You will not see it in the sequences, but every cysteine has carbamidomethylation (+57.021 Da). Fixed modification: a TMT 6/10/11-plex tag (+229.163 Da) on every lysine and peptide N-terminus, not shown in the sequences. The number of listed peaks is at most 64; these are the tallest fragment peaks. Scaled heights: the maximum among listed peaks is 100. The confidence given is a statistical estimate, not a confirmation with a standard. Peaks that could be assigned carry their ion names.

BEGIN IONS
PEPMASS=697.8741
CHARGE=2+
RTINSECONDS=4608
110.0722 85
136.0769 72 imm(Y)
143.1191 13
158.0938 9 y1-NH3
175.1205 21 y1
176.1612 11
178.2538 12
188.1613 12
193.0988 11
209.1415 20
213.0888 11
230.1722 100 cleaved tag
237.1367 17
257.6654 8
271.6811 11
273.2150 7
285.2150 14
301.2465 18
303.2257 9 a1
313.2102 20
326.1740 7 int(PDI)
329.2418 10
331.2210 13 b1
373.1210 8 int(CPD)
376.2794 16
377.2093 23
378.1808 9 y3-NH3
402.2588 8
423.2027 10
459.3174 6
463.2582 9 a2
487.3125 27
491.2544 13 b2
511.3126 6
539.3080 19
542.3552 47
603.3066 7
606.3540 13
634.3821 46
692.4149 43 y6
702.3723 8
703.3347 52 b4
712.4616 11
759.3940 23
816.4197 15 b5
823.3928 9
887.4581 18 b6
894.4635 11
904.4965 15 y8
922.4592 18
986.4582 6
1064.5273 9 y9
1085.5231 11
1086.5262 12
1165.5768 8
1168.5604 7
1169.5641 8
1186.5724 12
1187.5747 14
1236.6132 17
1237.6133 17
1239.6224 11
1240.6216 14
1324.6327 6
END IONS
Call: TCPDIALGYR (confidence 0.99)
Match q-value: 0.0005 | Protein: Formylmethanofuran dehydrogenase subunit E region (Dhaf_2992, B8FYU2) | Residues: 18-27 | Precursor neutral mass: 1393.734 Da | Termini: one end was not made by the enzyme | Order not fixed by the main ion series: P3-D4, L7-Y9

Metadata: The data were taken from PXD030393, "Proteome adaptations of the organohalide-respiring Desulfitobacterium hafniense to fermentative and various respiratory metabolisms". The origin of the sample is Desulfitobacterium hafniense DCB-2. Sample details: strain: DCB-2; material: cells; extract: OFF-Gel peptide fraction; fraction: 07. Proteins were subjected to digestion with trypsin. Fragmentation by HCD; spectra measured on Orbitrap Fusion Lumos.